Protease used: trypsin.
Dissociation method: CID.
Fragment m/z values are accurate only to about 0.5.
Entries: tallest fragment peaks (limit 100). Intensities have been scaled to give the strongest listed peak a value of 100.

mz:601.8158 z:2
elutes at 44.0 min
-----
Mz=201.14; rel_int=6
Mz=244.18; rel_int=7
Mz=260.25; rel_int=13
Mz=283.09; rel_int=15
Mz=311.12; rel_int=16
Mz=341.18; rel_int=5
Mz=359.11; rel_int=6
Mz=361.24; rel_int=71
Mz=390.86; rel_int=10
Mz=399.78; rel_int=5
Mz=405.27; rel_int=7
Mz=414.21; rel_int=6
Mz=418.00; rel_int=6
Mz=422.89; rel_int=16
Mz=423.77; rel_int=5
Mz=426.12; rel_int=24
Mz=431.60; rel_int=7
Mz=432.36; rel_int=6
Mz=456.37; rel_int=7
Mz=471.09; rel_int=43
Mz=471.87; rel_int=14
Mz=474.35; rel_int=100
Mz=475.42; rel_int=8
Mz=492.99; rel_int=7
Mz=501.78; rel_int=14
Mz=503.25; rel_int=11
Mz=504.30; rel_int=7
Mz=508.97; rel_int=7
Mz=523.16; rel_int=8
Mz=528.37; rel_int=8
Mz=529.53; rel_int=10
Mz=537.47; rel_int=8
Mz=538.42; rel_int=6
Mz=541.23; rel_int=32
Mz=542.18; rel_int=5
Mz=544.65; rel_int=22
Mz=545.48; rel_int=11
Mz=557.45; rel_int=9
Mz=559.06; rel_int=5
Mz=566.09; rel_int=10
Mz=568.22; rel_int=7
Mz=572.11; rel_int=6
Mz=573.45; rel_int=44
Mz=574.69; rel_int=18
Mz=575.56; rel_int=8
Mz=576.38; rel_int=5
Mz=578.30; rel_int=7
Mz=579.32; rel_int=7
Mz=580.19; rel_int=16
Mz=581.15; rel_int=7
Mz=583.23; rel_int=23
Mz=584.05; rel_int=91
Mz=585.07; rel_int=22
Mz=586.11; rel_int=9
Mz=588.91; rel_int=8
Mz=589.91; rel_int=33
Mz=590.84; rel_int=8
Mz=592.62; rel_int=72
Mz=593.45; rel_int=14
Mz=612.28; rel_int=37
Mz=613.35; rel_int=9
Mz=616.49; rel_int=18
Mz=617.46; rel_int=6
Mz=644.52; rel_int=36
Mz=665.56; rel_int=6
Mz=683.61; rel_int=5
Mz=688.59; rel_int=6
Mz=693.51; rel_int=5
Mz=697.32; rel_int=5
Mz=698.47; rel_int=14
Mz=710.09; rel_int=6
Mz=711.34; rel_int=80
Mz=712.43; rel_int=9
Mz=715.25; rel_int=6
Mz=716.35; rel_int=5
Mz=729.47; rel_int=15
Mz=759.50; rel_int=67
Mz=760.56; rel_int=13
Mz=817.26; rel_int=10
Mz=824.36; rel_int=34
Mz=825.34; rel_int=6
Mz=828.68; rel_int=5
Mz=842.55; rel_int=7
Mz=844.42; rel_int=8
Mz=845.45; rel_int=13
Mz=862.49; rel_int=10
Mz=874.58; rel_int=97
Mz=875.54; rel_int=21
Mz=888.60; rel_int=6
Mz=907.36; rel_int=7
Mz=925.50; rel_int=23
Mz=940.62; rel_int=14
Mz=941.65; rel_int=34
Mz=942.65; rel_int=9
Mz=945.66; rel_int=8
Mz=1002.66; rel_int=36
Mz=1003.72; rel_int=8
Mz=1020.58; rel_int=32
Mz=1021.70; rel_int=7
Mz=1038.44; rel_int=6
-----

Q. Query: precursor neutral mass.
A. Evaluating 2 × (m/z − 1.00728) gives 1201.617 Da.

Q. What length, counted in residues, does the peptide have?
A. Length: 12 residues.

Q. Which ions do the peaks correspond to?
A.
- b2, 201.14
- y2, 260.25
- b4-H2O, 311.12
- y3, 361.24
- b5-H2O, 426.12
- y4-H2O, 456.37
- y4, 474.35
- y4 isotope, 475.42
- y10^2, 501.78
- b6-H2O, 541.23
- b6-H2O isotope, 542.18
- y5, 573.45
- precursor-H2O^2, 592.62
- b7-H2O, 612.28
- b7-H2O isotope, 613.35
- y6, 644.52
- b8-H2O, 711.34
- b8-H2O isotope, 712.43
- b8, 729.47
- y7, 759.50
- y7 isotope, 760.56
- b9, 842.55
- y8, 874.58
- y8 isotope, 875.54
- b10-H2O, 925.50
- y9, 945.66
- y10, 1002.66
- y10 isotope, 1003.72

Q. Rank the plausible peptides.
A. EAGADDAVLTIK [near certain]

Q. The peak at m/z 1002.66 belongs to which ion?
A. The ion observed at m/z 1002.66 is y10. It represents the last 10 residues (GADDAVLTIK), charge 1+.

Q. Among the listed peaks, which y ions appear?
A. y2, y3, y4, y5, y6, y7, y8, y9 and y10.

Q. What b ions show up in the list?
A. b2, b8 and b9.

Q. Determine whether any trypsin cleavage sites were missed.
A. None present.